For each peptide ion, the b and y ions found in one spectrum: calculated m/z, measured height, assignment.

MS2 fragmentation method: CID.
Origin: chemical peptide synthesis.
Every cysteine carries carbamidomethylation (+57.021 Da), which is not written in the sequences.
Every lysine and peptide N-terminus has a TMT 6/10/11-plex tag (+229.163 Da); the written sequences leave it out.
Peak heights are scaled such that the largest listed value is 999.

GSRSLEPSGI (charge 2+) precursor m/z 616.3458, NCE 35
276.1554 [36] [y3] 365.7241 [91] [b5++] 373.2082 [363] [y4] 374.2237 [18] [b2] 429.7376 [36] [y8++] 430.2454 [999] [b6++]
478.7718 [91] [b7++] 502.2508 [18] [y5] 522.2878 [182] [b8++] 530.3248 [54] [b3] 550.7985 [291] [b9++] 702.3668 [54] [y7]
730.4409 [73] [b5] 858.4680 [54] [y8] 859.4835 [472] [b6] 945.5000 [18] [y9] 1043.5682 [18] [b8] 1100.5897 [18] [b9]

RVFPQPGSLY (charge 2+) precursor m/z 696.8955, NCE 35
295.1652 [30] [y2] 386.2713 [80] [b1] 429.2634 [120] [b5++] 477.7898 [90] [b6++] 485.3397 [50] [b2] 506.3005 [110] [b7++]
536.2715 [779] [y5] 549.8165 [999] [b8++] 606.3585 [959] [b9++] 632.4081 [390] [b3] 664.3301 [100] [y6] 729.4609 [30] [b4]
761.3828 [120] [y7] 857.5195 [819] [b5] 908.4512 [60] [y8] 1011.5937 [60] [b7] 1098.6257 [110] [b8] 1211.7098 [20] [b9]

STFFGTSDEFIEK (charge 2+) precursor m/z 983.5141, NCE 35
317.2022 [90] [b1] 376.2757 [410] [y1] 418.2499 [200] [b2] 505.3183 [380] [y2] 548.7898 [20] [y7++] 565.3184 [440] [b3]
618.4024 [240] [y3] 712.3867 [440] [b4] 765.4708 [400] [y4] 769.4082 [240] [b5] 825.4166 [10] [y12++] 870.4559 [230] [b6]
894.5134 [999] [y5] 957.4879 [120] [b7] 1009.5403 [180] [y6] 1072.5149 [949] [b8] 1096.5724 [350] [y7] 1197.6200 [200] [y8]
1201.5575 [350] [b9] 1254.6415 [749] [y9] 1348.6259 [290] [b10] 1401.7100 [470] [y10] 1461.7100 [300] [b11] 1548.7783 [210] [y11]
1590.7526 [410] [b12] 1649.8260 [160] [y12]

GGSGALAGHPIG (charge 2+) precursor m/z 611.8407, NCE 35
286.1761 [340] [y3] 287.1917 [50] [b1] 423.2350 [20] [y4] 469.2563 [999] [b9++] 480.2565 [50] [y5] 488.2666 [10] [b4]
517.7827 [210] [b10++] 551.2936 [50] [y6] 559.3038 [90] [b5] 574.3247 [879] [b11++] 664.3777 [10] [y7] 672.3878 [150] [b6]
743.4249 [270] [b7] 800.4464 [649] [b8] 936.4897 [50] [y11] 937.5053 [879] [b9]

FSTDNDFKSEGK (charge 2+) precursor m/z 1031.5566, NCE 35
376.2757 [140] [y1] 377.2386 [80] [b1] 433.2972 [270] [y2] 464.2707 [70] [b2] 562.3398 [60] [y3] 565.3184 [40] [b3]
577.3527 [330] [y6++] 634.8661 [20] [y7++] 649.3718 [220] [y4] 680.3453 [759] [b4] 691.8876 [629] [y8++] 707.3744 [20] [b8++]
749.4011 [20] [y9++] 750.8904 [10] [b9++] 794.3882 [60] [b5] 799.9249 [20] [y10++] 815.4117 [150] [b10++] 843.4410 [170] [y11++]
909.4152 [999] [b6] 1006.6297 [120] [y5] 1056.4835 [70] [b7] 1153.6981 [949] [y6] 1268.7251 [50] [y7] 1382.7679 [709] [y8]
1413.7415 [170] [b8] 1497.7949 [70] [y9] 1500.7734 [40] [b9] 1598.8427 [60] [y10] 1629.8160 [260] [b10] 1685.8746 [150] [y11]
1686.8375 [150] [b11]

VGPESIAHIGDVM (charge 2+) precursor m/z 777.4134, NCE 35
329.2386 [20] [b1] 386.2601 [20] [b2] 510.7874 [300] [b8++] 534.2592 [20] [y5] 567.3295 [150] [b9++] 595.8402 [70] [b10++]
612.3555 [60] [b4] 613.2977 [10] [y12++] 653.3536 [999] [b11++] 671.3181 [70] [y6] 699.3875 [50] [b5] 702.8879 [350] [b12++]
742.3552 [40] [y7] 812.4716 [100] [b6] 855.4393 [20] [y8] 883.5087 [320] [b7] 942.4713 [20] [y9] 1020.5676 [130] [b8]
1133.6516 [10] [b9] 1225.5881 [20] [y12]